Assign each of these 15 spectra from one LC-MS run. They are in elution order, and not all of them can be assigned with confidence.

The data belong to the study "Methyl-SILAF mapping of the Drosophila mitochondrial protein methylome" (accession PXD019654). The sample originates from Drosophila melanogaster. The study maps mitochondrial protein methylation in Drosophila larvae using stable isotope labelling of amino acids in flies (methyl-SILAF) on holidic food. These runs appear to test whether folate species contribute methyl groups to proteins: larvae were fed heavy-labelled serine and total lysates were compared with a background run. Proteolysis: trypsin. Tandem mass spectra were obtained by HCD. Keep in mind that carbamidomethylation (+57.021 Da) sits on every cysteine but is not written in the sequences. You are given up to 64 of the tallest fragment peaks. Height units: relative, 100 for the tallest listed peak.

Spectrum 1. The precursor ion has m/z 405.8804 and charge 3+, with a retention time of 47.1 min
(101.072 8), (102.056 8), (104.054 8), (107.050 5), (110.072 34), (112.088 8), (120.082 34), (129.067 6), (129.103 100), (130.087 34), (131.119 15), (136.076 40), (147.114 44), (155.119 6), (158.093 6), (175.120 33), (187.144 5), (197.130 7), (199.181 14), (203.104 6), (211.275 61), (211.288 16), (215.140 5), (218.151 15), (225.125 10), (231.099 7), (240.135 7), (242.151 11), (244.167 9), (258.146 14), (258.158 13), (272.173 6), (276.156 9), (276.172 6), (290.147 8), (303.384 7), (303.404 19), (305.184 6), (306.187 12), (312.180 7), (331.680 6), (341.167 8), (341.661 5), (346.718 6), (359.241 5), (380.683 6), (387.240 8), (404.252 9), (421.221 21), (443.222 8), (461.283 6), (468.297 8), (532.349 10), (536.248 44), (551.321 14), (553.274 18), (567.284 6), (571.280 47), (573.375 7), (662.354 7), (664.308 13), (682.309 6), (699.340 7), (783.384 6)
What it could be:
#1 RTYDQFKEK as its M+1 isotope - 99%
Mods: none | Intensity explained: 45% | Order not fixed by the main ion series: R1-T2
Identified fragments:
101.072 imm Q
102.056 imm E
112.088 imm R-NH3
120.082 imm F
129.103 y(1)-H2O
130.087 y(1)-NH3
136.076 imm Y
147.114 y(1)
258.146 y(2)-H2O
258.158 b(2)
276.156 y(2)
331.680 y(5)-NH3^2
404.252 y(3)
421.221 b(3)
536.248 b(4)
551.321 y(4)
662.354 y(5)-NH3
664.308 b(5)

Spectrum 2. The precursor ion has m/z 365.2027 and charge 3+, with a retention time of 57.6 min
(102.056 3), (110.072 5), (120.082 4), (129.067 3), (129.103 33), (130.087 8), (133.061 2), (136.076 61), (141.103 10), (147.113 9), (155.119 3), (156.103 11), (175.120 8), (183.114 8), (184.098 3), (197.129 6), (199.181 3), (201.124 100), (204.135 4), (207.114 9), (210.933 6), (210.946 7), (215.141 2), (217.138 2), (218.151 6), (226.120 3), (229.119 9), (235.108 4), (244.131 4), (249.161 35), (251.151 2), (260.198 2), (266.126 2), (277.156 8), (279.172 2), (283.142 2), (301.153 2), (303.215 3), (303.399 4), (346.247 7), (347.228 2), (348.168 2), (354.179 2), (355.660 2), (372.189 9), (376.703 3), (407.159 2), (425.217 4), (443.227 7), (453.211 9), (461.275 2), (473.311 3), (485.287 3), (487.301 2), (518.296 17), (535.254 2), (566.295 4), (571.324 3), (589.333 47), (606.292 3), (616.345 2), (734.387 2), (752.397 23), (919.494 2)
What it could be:
#1 DIIYAGDKAK - 99%
Mods: none | Intensity explained: 72% | Peptide ends: one end was not made by the enzyme | Order not fixed by the main ion series: D1-I2
Identified fragments:
129.067 int. AG
129.103 y(1)-H2O
130.087 y(1)-NH3
136.076 imm Y
147.113 y(1)
201.124 a(2)
207.114 int. YA-CO
218.151 y(2)
229.119 b(2)
235.108 int. YA
244.131 int. DK
249.161 int. IY-CO
277.156 int. IY
301.153 int. GDK
346.247 y(3)
372.189 int. AGDK
376.703 y(7)^2
407.159 int. YAGD
461.275 y(4)
518.296 y(5)
571.324 y(6)-H2O
589.333 y(6)
734.387 y(7)-H2O
752.397 y(7)

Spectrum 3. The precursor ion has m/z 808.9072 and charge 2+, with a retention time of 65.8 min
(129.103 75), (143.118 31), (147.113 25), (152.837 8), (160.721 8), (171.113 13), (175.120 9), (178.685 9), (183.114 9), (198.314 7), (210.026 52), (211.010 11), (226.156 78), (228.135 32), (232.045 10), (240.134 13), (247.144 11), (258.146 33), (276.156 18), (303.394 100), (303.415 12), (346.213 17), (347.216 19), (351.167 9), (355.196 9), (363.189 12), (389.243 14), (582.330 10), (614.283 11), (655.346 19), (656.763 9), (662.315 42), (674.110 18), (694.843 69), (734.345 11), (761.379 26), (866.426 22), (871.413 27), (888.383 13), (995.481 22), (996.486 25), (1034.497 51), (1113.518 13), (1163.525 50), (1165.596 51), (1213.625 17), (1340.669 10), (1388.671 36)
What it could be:
#1 INPKEYSEHELEK as its M+1 isotope - 99%
Mods: none | Intensity explained: 44% | Order not fixed by the main ion series: I1-N2, P3-K4, S7-E8, H9-E10
Identified fragments:
129.103 y(1)-H2O
147.113 y(1)
228.135 b(2)
258.146 y(2)-H2O
276.156 y(2)
355.196 int. PKE
389.243 y(3)
582.330 b(5)
614.283 b(10)^2
655.346 y(5)
662.315 b(11)-NH3^2
694.843 y(11)^2
871.413 y(7)
1034.497 y(8)
1163.525 y(9)
1340.669 b(11)
1388.671 y(11)

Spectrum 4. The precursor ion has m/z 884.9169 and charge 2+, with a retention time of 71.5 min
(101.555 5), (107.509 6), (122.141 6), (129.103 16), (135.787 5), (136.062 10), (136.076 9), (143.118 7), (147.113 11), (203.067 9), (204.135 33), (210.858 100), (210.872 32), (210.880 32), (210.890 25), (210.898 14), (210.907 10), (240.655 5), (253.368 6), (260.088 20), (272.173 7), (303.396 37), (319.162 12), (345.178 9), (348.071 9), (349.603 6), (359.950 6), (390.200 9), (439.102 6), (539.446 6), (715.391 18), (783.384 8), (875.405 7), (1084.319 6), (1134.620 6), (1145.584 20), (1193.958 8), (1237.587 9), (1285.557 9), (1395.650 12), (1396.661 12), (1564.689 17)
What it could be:
#1 SDGISAEGVRDQYADGK as its M+1 isotope - 99%
Mods: none | Intensity explained: 30% | Order not fixed by the main ion series: S1-D2, S5-A6, E7-Y13
Identified fragments:
129.103 y(1)-H2O
136.076 imm Y
147.113 y(1)
203.067 b(2)
204.135 y(2)
260.088 b(3)
319.162 y(3)
390.200 y(4)
783.384 y(15)^2
875.405 parent-H2O^2
1237.587 y(11)
1395.650 y(13)
1396.661 y(13) isotope
1564.689 b(15)

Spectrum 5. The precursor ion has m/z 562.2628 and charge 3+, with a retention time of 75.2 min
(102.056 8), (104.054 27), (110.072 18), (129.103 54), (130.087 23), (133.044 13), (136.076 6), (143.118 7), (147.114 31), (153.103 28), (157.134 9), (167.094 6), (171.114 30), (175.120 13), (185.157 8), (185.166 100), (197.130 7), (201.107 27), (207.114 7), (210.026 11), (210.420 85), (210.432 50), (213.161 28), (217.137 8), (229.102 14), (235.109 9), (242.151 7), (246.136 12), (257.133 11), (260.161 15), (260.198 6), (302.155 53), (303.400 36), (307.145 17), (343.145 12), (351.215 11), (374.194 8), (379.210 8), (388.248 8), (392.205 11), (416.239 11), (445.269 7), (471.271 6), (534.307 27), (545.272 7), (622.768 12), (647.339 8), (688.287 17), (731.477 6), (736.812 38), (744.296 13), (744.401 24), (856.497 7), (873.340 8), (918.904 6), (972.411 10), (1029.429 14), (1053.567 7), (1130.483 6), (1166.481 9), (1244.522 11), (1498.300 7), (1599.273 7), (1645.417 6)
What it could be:
#1 VLPMNTGVEGGETACK with a sodium ion in place of a proton (+21.982 Da) (unlocalised) - 90%
Identified fragments:
102.056 imm E
104.054 imm M
129.103 y(1)-H2O
130.087 y(1)-NH3
133.044 imm C(cam)
147.114 y(1)
185.166 a(2)
213.161 b(2)
307.145 y(2)
343.145 int. PMN
622.768 y(12)^2
688.287 y(13)^2
736.812 y(14)^2
744.296 y(7)
873.340 y(8)
972.411 y(9)
1029.429 y(10)
1130.483 y(11)
1244.522 y(12)

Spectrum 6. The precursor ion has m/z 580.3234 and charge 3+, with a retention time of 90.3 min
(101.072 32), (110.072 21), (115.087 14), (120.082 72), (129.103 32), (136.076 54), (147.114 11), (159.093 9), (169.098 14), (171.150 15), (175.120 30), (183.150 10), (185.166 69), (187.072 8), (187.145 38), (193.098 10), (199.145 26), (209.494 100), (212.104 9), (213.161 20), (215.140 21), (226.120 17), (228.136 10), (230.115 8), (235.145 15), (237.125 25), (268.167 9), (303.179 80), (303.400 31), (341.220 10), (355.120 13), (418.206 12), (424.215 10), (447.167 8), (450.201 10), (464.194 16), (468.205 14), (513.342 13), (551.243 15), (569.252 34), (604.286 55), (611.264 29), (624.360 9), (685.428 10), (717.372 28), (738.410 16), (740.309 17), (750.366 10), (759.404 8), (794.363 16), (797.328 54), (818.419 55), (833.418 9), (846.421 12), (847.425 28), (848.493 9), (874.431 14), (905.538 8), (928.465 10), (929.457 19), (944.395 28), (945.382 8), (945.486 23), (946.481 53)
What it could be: none found

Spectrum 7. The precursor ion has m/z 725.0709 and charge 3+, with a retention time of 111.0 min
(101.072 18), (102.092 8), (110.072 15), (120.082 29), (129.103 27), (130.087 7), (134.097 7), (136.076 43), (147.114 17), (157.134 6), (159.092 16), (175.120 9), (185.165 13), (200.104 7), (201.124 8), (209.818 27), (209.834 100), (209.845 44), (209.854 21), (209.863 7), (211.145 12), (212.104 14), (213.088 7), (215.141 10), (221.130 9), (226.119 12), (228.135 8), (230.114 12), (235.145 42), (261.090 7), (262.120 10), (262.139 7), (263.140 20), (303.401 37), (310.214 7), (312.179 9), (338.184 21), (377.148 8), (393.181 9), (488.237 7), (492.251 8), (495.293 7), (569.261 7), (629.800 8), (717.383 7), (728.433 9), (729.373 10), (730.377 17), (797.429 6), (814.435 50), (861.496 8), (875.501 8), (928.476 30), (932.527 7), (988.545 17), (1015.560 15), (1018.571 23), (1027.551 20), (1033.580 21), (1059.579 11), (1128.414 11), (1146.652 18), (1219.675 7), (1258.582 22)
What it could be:
#1 KVTQLTGFGTIVNPNEVEVK - 90%
Mods: none | Intensity explained: 30% | Peptide ends: one end was not made by the enzyme | Order not fixed by the main ion series: K1-G7, N15-V19
Identified fragments:
101.072 imm Q
120.082 imm F
129.103 y(1)-H2O
130.087 y(1)-NH3
147.114 y(1)
211.145 b(2)-NH3
262.120 int. GFG
569.261 int. PNEVE
717.383 y(6)
728.433 b(7)
814.435 y(7)
875.501 b(8)
928.476 y(8)
932.527 b(9)
1015.560 b(10)-H2O
1027.551 y(9)
1033.580 b(10)
1146.652 b(11)

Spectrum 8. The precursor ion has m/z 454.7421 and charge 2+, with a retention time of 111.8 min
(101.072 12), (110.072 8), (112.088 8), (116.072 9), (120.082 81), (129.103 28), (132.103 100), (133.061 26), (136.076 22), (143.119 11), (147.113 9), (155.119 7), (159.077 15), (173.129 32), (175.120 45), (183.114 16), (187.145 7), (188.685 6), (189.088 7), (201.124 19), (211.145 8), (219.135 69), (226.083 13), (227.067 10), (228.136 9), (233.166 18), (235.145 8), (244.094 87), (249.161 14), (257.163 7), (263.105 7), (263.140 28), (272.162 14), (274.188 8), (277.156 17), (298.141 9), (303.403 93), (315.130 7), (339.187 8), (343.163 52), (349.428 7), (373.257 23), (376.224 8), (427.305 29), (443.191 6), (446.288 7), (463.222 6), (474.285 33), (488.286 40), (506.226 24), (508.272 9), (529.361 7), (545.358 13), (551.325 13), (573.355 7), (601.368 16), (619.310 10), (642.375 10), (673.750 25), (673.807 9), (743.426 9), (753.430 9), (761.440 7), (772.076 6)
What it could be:
#1 DQVYLASL - 99%
Mods: none | Intensity explained: 34% | Peptide ends: one end was not made by the enzyme | Order not fixed by the main ion series: D1-Q2
Identified fragments:
101.072 imm Q
132.103 y(1)
136.076 imm Y
201.124 y(2)-H2O
219.135 y(2)
226.083 b(2)-H2O
227.067 b(2)-NH3
244.094 b(2)
272.162 y(3)-H2O
343.163 b(3)
376.224 int. VYL
506.226 b(4)
619.310 b(5)

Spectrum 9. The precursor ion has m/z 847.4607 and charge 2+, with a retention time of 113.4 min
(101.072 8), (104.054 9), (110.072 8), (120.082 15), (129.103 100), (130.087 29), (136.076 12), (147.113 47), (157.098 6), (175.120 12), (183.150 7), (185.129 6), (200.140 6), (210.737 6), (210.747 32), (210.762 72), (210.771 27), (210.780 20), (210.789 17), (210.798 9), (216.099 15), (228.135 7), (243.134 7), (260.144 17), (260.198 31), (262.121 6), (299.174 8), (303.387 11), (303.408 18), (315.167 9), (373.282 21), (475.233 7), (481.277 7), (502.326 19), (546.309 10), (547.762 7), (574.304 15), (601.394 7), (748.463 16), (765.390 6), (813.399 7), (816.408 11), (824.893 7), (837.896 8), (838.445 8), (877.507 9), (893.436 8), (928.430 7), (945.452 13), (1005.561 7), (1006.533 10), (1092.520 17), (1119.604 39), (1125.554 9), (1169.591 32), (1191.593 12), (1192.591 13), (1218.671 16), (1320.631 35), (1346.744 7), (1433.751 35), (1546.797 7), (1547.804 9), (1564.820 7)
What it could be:
#1 KMSQVNQEFVELIK as its M+1 isotope - 99%
Mods: none | Intensity explained: 60% | Order not fixed by the main ion series: none
Identified fragments:
101.072 imm Q
104.054 imm M
120.082 imm F
129.103 y(1)-H2O
130.087 y(1)-NH3
147.113 y(1)
200.140 int. QV-CO
216.099 int. SQ
228.135 int. QV
243.134 int. EL
260.144 b(2)
260.198 y(2)
315.167 int. SQV
373.282 y(3)
475.233 b(4)
502.326 y(4)
546.309 a(5)
574.304 b(5)
601.394 y(5)
748.463 y(6)
765.390 b(13)-NH3^2
816.408 b(7)
838.445 parent-NH3^2
877.507 y(7)
928.430 b(8)-NH3
945.452 b(8)
1005.561 y(8)
1092.520 b(9)
1119.604 y(9)
1191.593 b(10)
1192.591 b(10) isotope
1218.671 y(10)
1320.631 b(11)
1346.744 y(11)
1546.797 b(13)
1547.804 b(13) isotope
1564.820 y(13)

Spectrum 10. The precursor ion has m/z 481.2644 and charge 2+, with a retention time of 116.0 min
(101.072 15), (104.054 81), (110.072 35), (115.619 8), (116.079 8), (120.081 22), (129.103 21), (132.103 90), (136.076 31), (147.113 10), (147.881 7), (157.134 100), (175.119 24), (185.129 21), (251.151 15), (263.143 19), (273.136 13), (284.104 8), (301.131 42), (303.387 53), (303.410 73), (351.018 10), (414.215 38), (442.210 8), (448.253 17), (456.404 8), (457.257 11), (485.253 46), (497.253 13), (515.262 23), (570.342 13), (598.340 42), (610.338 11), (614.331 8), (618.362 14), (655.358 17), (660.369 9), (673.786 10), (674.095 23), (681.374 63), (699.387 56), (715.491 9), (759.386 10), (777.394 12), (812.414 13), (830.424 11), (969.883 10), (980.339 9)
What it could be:
#1 AIYHLTML - 99%
Mods: none | Intensity explained: 66% | Peptide ends: one end was not made by the enzyme | Order not fixed by the main ion series: A1-I2
Identified fragments:
104.054 imm M
110.072 imm H
132.103 y(1)
136.076 imm Y
157.134 a(2)
185.129 b(2)
251.151 int. HL
263.143 y(2)
273.136 int. YH-CO
301.131 int. YH
414.215 int. IYH
457.257 a(4)
485.253 b(4)
515.262 int. YHLT
570.342 a(5)
598.340 b(5)
614.331 y(5)
681.374 b(6)-H2O
699.387 b(6)
759.386 y(6)-H2O
777.394 y(6)
812.414 b(7)-H2O
830.424 b(7)

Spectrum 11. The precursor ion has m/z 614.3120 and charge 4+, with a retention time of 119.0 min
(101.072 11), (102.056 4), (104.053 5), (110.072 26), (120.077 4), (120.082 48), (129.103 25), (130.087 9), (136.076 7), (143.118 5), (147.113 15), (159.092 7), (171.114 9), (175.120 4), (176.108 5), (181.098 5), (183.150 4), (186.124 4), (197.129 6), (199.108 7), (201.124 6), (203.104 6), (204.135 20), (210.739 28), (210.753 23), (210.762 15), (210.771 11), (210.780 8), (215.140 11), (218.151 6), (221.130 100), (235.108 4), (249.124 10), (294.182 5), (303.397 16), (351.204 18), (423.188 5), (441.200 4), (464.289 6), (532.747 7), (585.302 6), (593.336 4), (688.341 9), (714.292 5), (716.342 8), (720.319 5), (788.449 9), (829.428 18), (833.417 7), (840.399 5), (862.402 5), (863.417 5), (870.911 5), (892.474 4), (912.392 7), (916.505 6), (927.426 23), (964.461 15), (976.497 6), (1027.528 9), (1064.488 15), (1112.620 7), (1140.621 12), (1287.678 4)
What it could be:
#1 TFGIREEMLPTIHSCSEIFGK as its M+2 isotope - 99%
Mods: only the fixed ones | Intensity explained: 59% | Order not fixed by the main ion series: T1-F2, G3-E7, P10-I12, C15-S16
Identified fragments:
102.056 imm E
104.053 imm M
110.072 imm H
120.082 imm F
129.103 y(1)-H2O
130.087 y(1)-NH3
143.118 int. GI-CO
147.113 y(1)
171.114 int. GI
176.108 y(3)^2
181.098 int. PT-H2O
186.124 y(2)-H2O
197.129 int. TI-H2O
199.108 int. PT
204.135 y(2)
215.140 int. TI
221.130 a(2)
249.124 b(2)
351.204 y(3)
464.289 y(4)
532.747 y(9)^2
593.336 y(5)
688.341 y(12)^2
833.417 b(7)
840.399 y(7)
927.426 y(8)
964.461 b(8)
1064.488 y(9)

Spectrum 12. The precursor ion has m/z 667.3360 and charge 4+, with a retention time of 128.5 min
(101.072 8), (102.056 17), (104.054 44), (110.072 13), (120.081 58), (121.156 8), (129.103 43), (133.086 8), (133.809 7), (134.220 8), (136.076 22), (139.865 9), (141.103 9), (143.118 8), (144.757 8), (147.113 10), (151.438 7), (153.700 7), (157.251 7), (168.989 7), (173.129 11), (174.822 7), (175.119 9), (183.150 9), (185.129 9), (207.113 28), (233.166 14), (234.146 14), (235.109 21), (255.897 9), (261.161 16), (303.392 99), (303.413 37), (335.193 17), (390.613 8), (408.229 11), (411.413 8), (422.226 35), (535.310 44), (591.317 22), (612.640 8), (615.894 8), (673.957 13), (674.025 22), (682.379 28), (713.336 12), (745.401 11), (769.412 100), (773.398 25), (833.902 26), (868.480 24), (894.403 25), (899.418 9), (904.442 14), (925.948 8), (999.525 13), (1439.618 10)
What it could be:
#1 KVAYEMGDPYRNLEMVSFLSTSK as its M+1 isotope - 99%
Mods: none | Intensity explained: 61% | Order not fixed by the main ion series: K1-E5, M6-D8, P9-E14
Identified fragments:
102.056 imm E
104.054 imm M
120.081 imm F
129.103 y(1)-H2O
136.076 imm Y
141.103 b(3)-H2O^2
147.113 y(1)
207.113 int. AY-CO
233.166 int. FL-CO
234.146 y(2)
235.109 int. AY
261.161 int. FL
335.193 y(3)
422.226 y(4)
535.310 y(5)
591.317 b(5)
682.379 y(6)
769.412 y(7)
773.398 int. PYRNLE
833.902 b(14)^2
868.480 y(8)
894.403 b(8)
899.418 b(15)^2
999.525 y(9)

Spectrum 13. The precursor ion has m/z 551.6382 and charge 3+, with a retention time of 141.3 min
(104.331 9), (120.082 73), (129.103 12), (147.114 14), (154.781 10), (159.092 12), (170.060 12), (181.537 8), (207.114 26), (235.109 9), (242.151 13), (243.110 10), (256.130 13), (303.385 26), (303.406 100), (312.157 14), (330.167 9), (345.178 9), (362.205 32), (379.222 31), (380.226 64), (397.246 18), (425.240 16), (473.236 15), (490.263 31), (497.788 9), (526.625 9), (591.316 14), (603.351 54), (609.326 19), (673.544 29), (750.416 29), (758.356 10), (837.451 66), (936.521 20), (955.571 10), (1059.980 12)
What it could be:
#1 ESLITTAVSFLQNTK as its M+1 isotope - 99%
Mods: none | Intensity explained: 52% | Order not fixed by the main ion series: E1-L3, I4-A7, N13-T14
Identified fragments:
120.082 imm F
129.103 y(1)-H2O
147.114 y(1)
207.114 int. SF-CO
235.109 int. SF
242.151 int. LQ
243.110 int. QN
312.157 b(3)-H2O
330.167 b(3)
345.178 y(3)-NH3
362.205 y(3)
425.240 b(4)-H2O
473.236 y(4)-NH3
490.263 y(4)
603.351 y(5)
750.416 y(6)
837.451 y(7)
936.521 y(8)

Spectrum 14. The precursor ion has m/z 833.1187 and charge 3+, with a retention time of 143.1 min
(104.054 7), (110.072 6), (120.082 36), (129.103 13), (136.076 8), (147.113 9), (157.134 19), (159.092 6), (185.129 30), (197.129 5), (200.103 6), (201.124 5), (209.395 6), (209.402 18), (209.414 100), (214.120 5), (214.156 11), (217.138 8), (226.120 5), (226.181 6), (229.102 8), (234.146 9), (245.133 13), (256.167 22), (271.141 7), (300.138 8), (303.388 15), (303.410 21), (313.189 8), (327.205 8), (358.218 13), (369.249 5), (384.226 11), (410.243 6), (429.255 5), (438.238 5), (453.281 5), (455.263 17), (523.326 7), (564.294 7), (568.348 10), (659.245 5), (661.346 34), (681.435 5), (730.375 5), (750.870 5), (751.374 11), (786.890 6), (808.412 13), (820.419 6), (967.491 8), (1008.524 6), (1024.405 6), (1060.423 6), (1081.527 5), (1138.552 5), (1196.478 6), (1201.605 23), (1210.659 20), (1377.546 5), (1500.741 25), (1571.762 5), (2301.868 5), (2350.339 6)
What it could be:
#1 ALAAQIIMLAPMAPHFASELWSK as its M+1 isotope - 99%
Mods: none | Intensity explained: 46% | Order not fixed by the main ion series: A1-L2, M8-L9, P11-A13, P14-H15, A17-W21
Identified fragments:
104.054 imm M
110.072 imm H
120.082 imm F
129.103 y(1)-H2O
147.113 y(1)
157.134 a(2)
159.092 imm W
185.129 b(2)
234.146 y(2)
256.167 b(3)
271.141 int. AAQ
300.138 int. APM
313.189 int. AQI
327.205 b(4)
358.218 int. IIM
384.226 int. LAAQ
429.255 int. IMLA
438.238 b(5)-NH3
455.263 b(5)
568.348 b(6)
681.435 b(7)
750.870 y(13)^2
751.374 y(13)^2 isotope
820.419 y(7)
967.491 y(8)
1201.605 y(10)
1500.741 y(13)
1571.762 y(14)

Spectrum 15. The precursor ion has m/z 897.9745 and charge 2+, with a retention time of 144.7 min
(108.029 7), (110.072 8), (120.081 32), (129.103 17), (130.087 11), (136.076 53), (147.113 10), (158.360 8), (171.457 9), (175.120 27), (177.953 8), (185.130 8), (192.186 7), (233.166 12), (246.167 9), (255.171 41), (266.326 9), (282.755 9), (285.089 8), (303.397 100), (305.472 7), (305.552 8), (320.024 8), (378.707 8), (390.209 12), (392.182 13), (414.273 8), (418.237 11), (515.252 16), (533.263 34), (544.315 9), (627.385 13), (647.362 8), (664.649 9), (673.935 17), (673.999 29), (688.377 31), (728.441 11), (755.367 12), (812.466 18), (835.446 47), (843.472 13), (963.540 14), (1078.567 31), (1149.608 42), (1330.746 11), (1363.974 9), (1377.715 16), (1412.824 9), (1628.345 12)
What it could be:
#1 (+27.99)-LLYDLADKFGAAVGASR - 75%
Identified fragments:
120.081 imm F
136.076 imm Y
175.120 y(1)
185.130 int. LA
255.171 b(2)
390.209 y(4)
392.182 int. LYD
418.237 b(3)
515.252 b(4)-H2O
533.263 b(4)
688.377 y(8)
835.446 y(9)
963.540 y(10)
1078.567 y(11)
1149.608 y(12)
1377.715 y(14)